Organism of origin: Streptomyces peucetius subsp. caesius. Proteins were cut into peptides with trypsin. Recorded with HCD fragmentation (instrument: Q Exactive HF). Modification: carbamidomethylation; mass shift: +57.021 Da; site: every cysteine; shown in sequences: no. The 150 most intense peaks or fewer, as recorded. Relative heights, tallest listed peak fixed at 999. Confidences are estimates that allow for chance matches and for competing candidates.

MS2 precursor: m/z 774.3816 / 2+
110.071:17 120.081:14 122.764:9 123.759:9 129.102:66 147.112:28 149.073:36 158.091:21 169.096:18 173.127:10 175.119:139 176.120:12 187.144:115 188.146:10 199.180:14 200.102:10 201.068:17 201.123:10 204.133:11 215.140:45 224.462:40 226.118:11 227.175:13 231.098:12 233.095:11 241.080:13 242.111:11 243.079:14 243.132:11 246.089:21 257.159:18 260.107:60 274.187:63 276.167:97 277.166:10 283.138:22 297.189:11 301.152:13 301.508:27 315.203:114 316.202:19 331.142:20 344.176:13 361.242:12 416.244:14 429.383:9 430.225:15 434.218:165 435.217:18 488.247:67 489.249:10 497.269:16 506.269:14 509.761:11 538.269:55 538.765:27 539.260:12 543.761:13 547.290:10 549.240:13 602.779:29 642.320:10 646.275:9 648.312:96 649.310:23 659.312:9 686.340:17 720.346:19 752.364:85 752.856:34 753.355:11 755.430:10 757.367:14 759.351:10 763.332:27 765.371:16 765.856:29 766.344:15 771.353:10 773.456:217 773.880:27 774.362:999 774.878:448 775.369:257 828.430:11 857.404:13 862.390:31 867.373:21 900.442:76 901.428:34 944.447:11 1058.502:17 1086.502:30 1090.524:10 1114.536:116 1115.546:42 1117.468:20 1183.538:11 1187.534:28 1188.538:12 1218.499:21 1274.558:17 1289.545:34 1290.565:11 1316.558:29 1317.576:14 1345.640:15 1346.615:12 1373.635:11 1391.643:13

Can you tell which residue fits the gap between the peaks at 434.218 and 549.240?
The gap is 115.022, which matches aspartate (D), residue mass 115.027.

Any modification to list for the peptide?
No, there is none to report.

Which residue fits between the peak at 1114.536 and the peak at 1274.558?
The step is 160.022; cysteine (C) with carbamidomethylation has residue mass 160.031 and matches it.

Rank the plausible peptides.
TLEEGRVDVDCVR [0.99]

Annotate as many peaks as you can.
175.119,y1 +R
274.187,y2 +V
434.218,y3 +C
549.240,y4 +D
648.312,y5 +V
763.332,y6 +D
509.761,y8²⁺ +RV
538.269,y9²⁺ +G
602.779,y10²⁺ +E
215.140,b2 +TL
344.176,b3 +E
686.340,b6 +EGR
900.442,b8 +VD
1114.536,b10 +VD
1274.558,b11 +C
1373.635,b12 +V
158.091,y1-NH3
257.159,y2-NH3
1058.502,y9-NH3
1187.534,y10-NH3
187.144,a2
1345.640,a12
765.371,prec-H2O²⁺
765.856,prec-NH3²⁺
243.132,internal-LE
260.107,internal-CV
188.146,a2+i
538.765,y9²⁺+i
649.310,y5+i
1115.546,b10+i
1188.538,y10-NH3+i

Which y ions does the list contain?
y1, y2, y3, y4, y5, y6, y8, y9 and y10.

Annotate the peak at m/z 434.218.
The ion at m/z 434.218 is y3, corresponding to the last 3 residues (CVR), charge 1+.

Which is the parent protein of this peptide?
Aldehyde dehydrogenase family protein (OGH68_22445, A0ABY6IAE3), residues 98 to 110.